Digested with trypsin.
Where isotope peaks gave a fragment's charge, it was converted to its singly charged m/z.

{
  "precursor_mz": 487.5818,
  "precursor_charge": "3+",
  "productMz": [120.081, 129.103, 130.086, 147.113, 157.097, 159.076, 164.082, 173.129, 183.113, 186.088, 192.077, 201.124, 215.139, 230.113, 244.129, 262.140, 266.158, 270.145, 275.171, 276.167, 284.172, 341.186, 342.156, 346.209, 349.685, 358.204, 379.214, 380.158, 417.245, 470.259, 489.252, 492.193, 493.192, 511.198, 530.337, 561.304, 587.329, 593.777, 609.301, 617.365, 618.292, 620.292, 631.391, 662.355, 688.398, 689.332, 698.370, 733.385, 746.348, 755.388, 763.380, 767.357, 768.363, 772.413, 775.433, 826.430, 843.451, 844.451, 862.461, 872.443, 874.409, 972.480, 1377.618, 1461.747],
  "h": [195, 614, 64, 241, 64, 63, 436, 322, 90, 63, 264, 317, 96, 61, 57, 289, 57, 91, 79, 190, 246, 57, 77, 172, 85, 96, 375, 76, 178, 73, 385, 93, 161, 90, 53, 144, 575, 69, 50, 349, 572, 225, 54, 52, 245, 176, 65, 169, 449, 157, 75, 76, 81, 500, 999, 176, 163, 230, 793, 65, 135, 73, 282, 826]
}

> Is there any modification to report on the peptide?
No modification to report.

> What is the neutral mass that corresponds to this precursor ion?
1459.724 Da, from (m/z − 1.00728) × 3.

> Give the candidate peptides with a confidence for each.
- KTAGMEAGQVGFHK (firm, 99%)

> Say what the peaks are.
120.081: Imm-F, 129.103: y1-H2O, 130.086: y1-NH3, 147.113: y1, 230.113: int(TAG), 284.172: y2, 341.186: b4-NH3, 342.156: int(GFH), 349.685: y6-NH3 2+, 358.204: b4, 489.252: b5, 587.329: y5, 618.292: b6, 689.332: b7, 698.370: y6-NH3, 746.348: b8, 755.388: y7-NH3, 772.413: y7, 826.430: y8-NH3, 843.451: y8, 874.409: b9, 972.480: y9

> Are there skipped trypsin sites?
It contains 1, located after K1.

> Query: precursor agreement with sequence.
Using the theoretical m/z of 487.5820, one obtains an error of -0.4 ppm.

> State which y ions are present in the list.
y1, y2, y5, y7, y8 and y9.

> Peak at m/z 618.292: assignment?
The signal at m/z 618.292 is annotated b6: the first 6 residues (KTAGME), charge 1+.